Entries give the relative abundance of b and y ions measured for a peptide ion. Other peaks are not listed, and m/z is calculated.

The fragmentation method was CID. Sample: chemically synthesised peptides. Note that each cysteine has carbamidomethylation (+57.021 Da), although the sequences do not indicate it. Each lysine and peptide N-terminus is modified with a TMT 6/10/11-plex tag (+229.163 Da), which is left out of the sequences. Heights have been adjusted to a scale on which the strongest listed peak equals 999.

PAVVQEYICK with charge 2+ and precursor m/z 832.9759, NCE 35
327.223 10 b1
376.276 230 y1
398.260 659 b2
497.328 979 b3
535.281 20 y6++
536.306 619 y2
596.397 679 b4
649.390 350 y3
724.456 480 b5
812.454 629 y4
853.498 519 b6
941.496 500 y5
1016.561 460 b7
1069.555 789 y6
1129.646 370 b8
1168.623 999 y7
1267.692 310 y8
1289.676 120 b9
1338.729 100 y9

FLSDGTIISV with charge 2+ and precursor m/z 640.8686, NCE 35
205.118 187 y2
318.202 250 y3
431.286 62 y4
490.323 62 b2
577.355 31 b3
850.451 125 b6
963.535 999 b7
1076.619 687 b8

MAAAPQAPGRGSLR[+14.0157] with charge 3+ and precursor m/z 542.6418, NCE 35
189.135 120 y1
195.129 20 y3++
302.219 20 y2
361.211 130 b1
378.727 80 y7++
389.251 20 y3
414.246 100 y8++
432.248 130 b2
446.272 130 y4
503.285 509 b3
526.802 270 y10++
562.320 90 y11++
574.322 999 b4
590.827 100 b10++
597.839 240 y12++
619.337 30 b11++
633.357 709 y13++
662.853 250 b12++
671.375 60 b5
719.395 460 b13++
756.448 60 y7
799.433 70 b6
827.485 30 y8
870.471 150 b7
1024.545 10 b9

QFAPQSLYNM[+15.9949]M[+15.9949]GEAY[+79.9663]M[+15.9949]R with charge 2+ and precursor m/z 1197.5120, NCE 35
358.229 150 b1
505.297 350 b2
565.184 70 y3
576.334 999 b3
636.221 180 y4
673.387 70 b4
753.777 30 y11++
765.264 30 y5
797.293 20 y12++
801.446 340 b5
822.285 150 y6
861.322 40 y13++
888.478 170 b6
909.848 50 y14++
945.367 60 y15++
969.321 90 y7
1001.562 340 b7
1018.901 70 y16++
1164.625 859 b8
1230.399 150 y9
1278.668 170 b9
1393.462 190 y10
1425.703 80 b10
1506.546 40 y11
1572.739 50 b11
1593.578 140 y12
1629.760 10 b12
1721.637 60 y13
1758.803 180 b13
1818.690 260 y14
1829.840 60 b14
1889.727 60 y15

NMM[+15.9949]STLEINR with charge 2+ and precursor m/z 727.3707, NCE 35
289.162 67 y2
344.213 355 b1
373.214 22 y6++
402.246 999 y3
416.730 89 y7++
475.254 111 b2
490.247 111 y8++
531.289 222 y4
555.768 178 y9++
622.289 289 b3
644.373 333 y5
709.321 422 b4
745.420 200 y6
810.369 178 b5
832.452 333 y7
923.453 244 b6
1052.495 755 b7
1110.528 133 y9
1165.579 200 b8
1279.622 311 b9

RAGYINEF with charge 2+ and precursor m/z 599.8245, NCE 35
295.129 10 y2
339.200 70 b4++
386.271 50 b1
395.742 80 b5++
409.172 30 y3
452.764 450 b6++
457.308 20 b2
514.330 30 b3
517.285 999 b7++
677.393 90 b4
790.477 170 b5
904.520 160 b6
1033.563 60 b7

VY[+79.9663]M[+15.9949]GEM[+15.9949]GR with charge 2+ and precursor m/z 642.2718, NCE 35
232.140 160 y2
254.613 20 y4++
329.239 200 b1
379.176 539 y3
478.156 20 y7++
508.218 140 y4
565.240 460 y5
572.268 230 b2
712.275 120 y6
719.304 120 b3
776.325 170 b4
905.368 999 b5
955.305 220 y7
1052.403 260 b6
1109.425 270 b7

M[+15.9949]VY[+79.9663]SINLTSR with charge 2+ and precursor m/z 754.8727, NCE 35
262.151 230 y2
363.199 430 y3
377.206 400 b1
476.283 869 y4
566.774 30 y9++
590.326 539 y5
703.410 210 y6
719.304 250 b3
790.442 220 y7
806.336 100 b4
919.420 320 b5
1033.471 999 y8
1132.540 859 y9
1146.547 450 b7
1247.594 40 b8
1334.626 170 b9

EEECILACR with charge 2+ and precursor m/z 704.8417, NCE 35
316.681 146 y5++
335.150 49 y2
359.213 292 b1
406.187 195 y3
488.255 463 b2
519.271 195 y4
617.298 560 b3
632.355 171 y5
777.329 414 b4
792.385 585 y6
890.413 853 b5
921.428 609 y7
1003.497 999 b6
1050.471 901 y8
1074.534 755 b7
1234.565 366 b8

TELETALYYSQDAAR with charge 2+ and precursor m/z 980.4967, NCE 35
317.193 380 y3
331.218 200 b1
432.220 210 y4
460.260 689 b2
487.222 30 y8++
560.279 70 y5
573.345 390 b3
579.283 30 y10++
647.311 350 y6
694.328 10 y12++
702.387 899 b4
750.870 50 y13++
803.435 659 b5
810.374 589 y7
815.391 60 y14++
874.472 999 b6
973.437 300 y8
987.556 689 b7
1086.521 739 y9
1150.619 649 b8
1157.559 549 y10
1258.606 959 y11
1313.683 320 b9
1387.649 440 y12
1400.715 90 b10
1500.733 390 y13
1528.773 40 b11
1629.776 240 y14
1643.800 470 b12
1714.837 60 b13
1785.874 170 b14

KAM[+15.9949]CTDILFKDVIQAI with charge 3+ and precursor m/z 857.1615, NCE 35
331.198 37 y3
587.428 74 b1
591.307 555 b6++
638.397 185 y9++
647.849 333 b7++
658.465 74 b2
704.391 481 b8++
752.453 185 y11++
777.925 407 b9++
802.977 74 y12++
805.501 37 b3
956.554 185 b10++
1014.067 296 b11++
1015.635 222 y7
1063.601 444 b12++
1120.144 999 b13++
1162.703 666 y8
1184.173 74 b14++
1219.691 148 b15++
1275.787 111 y9
1388.871 111 y10

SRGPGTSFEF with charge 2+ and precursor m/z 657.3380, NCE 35
295.129 10 y2
317.202 20 b1
342.703 10 b5++
393.227 20 b6++
436.743 90 b7++
473.303 60 b2
510.277 180 b8++
530.325 30 b3
574.799 999 b9++
684.399 10 b5
784.351 50 y7
785.447 20 b6
841.373 40 y8
872.479 30 b7
997.474 20 y9
1019.547 60 b8
1148.590 30 b9

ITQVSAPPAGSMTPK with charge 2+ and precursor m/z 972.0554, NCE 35
343.254 50 b1
376.276 80 y1
444.302 40 b2
473.328 569 y2
557.810 50 y9++
572.361 160 b3
574.376 50 y3
671.429 250 b4
705.417 30 y4
758.461 260 b5
792.449 30 y5
800.932 20 y14++
829.498 689 b6
849.470 70 y6
920.507 30 y7
926.551 80 b7
1017.560 70 y8
1094.641 40 b9
1114.613 999 y9
1151.662 10 b10
1185.650 120 y10
1238.694 60 b11
1272.682 230 y11
1369.735 40 b12
1371.750 60 y12
1470.782 210 b13
1499.809 40 y13
1600.857 70 y14